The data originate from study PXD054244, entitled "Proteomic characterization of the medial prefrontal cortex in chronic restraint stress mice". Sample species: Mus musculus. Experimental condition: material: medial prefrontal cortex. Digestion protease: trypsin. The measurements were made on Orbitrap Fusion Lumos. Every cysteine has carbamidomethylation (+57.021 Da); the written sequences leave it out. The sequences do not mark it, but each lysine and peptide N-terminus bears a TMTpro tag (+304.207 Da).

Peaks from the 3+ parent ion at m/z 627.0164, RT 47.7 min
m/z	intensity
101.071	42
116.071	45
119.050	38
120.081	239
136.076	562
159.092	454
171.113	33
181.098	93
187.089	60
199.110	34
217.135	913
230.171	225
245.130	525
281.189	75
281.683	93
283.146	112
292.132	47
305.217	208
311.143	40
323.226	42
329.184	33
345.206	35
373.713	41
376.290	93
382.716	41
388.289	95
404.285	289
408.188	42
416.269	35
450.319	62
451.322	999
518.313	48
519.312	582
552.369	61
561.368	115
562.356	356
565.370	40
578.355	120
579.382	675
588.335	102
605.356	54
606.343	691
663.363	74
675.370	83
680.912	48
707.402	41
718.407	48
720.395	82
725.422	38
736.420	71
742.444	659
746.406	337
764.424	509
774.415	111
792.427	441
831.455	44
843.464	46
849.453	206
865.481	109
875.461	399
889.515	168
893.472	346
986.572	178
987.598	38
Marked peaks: 451.322 (y1); 579.382 (y2); 742.444 (y3); 889.515 (y4); 986.572 (y5); 404.285 (b1); 519.312 (b2); 606.343 (b3); 792.427 (b4); 893.472 (b5); 561.368 (y2-H2O); 562.356 (y2-NH3); 281.683 (y2-NH3^2+); 725.422 (y3-NH3); 588.335 (b3-H2O); 774.415 (b4-H2O); 875.461 (b5-H2O); 376.290 (a1); 578.355 (a3); 865.481 (a5); 171.113 (TP-CO internal); 181.098 (TP-H2O internal); 199.110 (TP internal); 217.135 (PF-CO internal); 245.130 (PF internal); 283.146 (FY-CO internal); 292.132 (YQ internal); 311.143 (FY internal); 101.071 (imm Q); 120.081 (imm F); 136.076 (imm Y); 159.092 (imm W); 305.217 (cleaved tag)
First choice: VDSWTPFYQK - 99%
PTMs: only the fixed ones
Monoisotopic mass: 1878.0173 Da
Error: +5.4 ppm
Share of listed intensity explained: 79%
Protein match: Contactin-associated protein 1 (Cntnap1, O54991)
Protein positions: 109-118
Stretches of unproven order: none